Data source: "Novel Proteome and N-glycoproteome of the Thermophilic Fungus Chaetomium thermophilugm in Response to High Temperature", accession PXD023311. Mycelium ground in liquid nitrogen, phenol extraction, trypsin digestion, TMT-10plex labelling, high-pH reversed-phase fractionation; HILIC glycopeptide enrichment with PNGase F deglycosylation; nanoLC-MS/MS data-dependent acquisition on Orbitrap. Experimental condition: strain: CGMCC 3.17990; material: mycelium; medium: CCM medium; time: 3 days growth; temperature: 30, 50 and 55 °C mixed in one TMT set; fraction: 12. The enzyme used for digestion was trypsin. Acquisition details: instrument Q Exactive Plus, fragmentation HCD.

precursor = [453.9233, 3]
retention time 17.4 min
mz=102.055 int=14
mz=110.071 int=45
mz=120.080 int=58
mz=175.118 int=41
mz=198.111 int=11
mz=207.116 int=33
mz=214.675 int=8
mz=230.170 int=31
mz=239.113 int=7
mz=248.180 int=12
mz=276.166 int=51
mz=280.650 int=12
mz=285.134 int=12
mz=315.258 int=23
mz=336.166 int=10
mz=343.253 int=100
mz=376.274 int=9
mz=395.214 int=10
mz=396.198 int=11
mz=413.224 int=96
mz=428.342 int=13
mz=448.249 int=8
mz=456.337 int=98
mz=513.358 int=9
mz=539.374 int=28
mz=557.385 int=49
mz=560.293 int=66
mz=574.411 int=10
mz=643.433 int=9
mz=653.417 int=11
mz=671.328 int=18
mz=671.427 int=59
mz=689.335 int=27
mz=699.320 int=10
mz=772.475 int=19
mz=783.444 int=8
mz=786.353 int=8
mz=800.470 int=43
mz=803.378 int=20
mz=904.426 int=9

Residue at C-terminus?
R = arginine.

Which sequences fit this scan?
[TMT6plex]-LITNEFHTR, probability 99%

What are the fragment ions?
175.12: y1; 276.17: y2; 413.22: y3; 207.12: y3^2; 560.29: y4; 280.65: y4^2; 689.34: y5; 803.38: y6; 904.43: y7; 343.25: b1; 456.34: b2; 557.39: b3; 671.43: b4; 800.47: b5; 395.21: y3-H2O; 396.20: y3-NH3; 198.11: y3-H2O^2; 671.33: y5-H2O; 336.17: y5-H2O^2; 786.35: y6-NH3; 539.37: b3-H2O; 653.42: b4-H2O; 783.44: b5-NH3; 315.26: a1; 428.34: a2; 643.43: a4; 772.48: a5; 448.25: prec-NH3^3; 239.11: int HT; 285.13: int FH; 102.06: Imm-E; 110.07: Imm-H; 120.08: Imm-F; 230.17: intact tag

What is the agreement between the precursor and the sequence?
The expected m/z is 453.9243, making the error -2.1 ppm.

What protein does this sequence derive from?
GTP:AMP phosphotransferase, mitochondrial (ADK2, G0SHV0, Chaetomium thermophilum), residues 74 to 82.